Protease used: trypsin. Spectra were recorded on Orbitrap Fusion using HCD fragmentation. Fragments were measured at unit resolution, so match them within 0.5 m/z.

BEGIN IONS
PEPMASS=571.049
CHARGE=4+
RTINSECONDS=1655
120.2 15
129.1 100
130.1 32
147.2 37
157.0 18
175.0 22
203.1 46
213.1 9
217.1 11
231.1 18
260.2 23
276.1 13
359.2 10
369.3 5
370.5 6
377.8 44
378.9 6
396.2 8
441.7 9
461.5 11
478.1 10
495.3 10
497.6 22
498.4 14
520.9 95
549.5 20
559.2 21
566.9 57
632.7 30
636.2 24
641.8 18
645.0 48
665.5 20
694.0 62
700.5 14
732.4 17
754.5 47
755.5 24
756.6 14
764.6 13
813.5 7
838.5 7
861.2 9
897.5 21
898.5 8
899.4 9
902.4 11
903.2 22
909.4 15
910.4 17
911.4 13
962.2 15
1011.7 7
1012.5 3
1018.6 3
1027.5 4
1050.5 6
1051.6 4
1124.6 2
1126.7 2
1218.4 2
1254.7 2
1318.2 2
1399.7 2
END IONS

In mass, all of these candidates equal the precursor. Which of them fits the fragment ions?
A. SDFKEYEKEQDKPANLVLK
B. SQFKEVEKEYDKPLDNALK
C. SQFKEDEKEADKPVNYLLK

Answer: A, SDFKEYEKEQDKPANLVLK. Matched b and y ions: 24 for A, 10 for B and 5 for C.

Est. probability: 0.99
Peaks accounted for: immonium F 120.2; y1-H2O 129.1; y1 147.2; a2 175.0; b2 203.1; y2 260.2; y3 359.2; y7 2+ 377.8; b4 478.1; y14 3+ 559.2; precursor-H2O 4+ 566.9; b16 3+ 641.8; y16 3+ 645.0; y17 3+ 694.0; b11 2+ 700.5; y18 3+ 732.4; y7 754.5; y7 isotope 755.5; b12 2+ 764.6; b7 899.4; y15 2+ 902.4; b16 2+ 962.2; b17 2+ 1011.7; b8 1027.5; y11 1254.7; b11 1399.7